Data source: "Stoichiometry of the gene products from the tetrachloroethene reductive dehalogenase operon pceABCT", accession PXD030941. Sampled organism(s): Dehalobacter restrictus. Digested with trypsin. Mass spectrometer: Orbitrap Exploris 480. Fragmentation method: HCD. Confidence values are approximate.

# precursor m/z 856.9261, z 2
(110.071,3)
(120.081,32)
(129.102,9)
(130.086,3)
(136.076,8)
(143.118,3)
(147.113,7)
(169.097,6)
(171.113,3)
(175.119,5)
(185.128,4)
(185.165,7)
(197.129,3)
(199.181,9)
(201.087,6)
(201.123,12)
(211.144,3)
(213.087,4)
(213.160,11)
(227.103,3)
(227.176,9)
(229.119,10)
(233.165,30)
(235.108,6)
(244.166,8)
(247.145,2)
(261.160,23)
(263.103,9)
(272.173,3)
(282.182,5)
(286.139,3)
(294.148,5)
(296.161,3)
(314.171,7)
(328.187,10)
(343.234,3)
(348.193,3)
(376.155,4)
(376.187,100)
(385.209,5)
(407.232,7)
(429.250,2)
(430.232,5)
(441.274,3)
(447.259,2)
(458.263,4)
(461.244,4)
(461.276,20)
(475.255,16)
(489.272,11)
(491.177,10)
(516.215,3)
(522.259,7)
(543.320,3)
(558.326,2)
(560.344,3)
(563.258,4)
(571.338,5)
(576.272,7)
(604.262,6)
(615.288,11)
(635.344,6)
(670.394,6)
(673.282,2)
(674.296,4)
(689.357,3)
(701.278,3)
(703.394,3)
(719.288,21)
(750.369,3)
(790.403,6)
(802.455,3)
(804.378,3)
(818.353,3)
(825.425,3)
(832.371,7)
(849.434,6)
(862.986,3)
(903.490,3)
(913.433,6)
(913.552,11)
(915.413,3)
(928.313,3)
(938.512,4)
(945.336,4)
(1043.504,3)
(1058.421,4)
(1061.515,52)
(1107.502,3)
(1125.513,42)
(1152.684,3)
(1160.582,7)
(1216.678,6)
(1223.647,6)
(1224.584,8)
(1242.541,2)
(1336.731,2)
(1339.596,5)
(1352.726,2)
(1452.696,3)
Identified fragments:
immonium F	120.08
y1-H2O	129.10
y1-NH3	130.09
immonium Y	136.08
y1	147.11
a2	233.17
b2	261.16
y2	294.15
int DIV	328.19
y3-CH4SO	343.23
a3	348.19
int DLM[+15.9949]	376.16
b3	376.19
y3	407.23
y4-CH4SO	458.26
a4	461.28
int FDIV	475.26
b4	489.27
int PDYD	491.18
y4	522.26
y9 2+	563.26
int PDYDL	604.26
y5	635.34
int PDYDLD	719.29
y6	750.37
y7-CH4SO	849.43
y7	913.43
y9-CH4SO	1061.52
y9-H2O	1107.50
y9	1125.51
y10-CH4SO	1160.58
y10	1224.58
y12	1452.70
Proposed peptides:
1) LFDIVPDYDLDLM[+15.9949]K: 99%
Mods: oxidation on M13
Molecular formula: C79H121N15O25S
Monoisotopic mass: 1711.8379 Da
Error: -0.1 ppm
Bonds covered: 11 of 13
Order taken from the database: L1-F2, P6-D7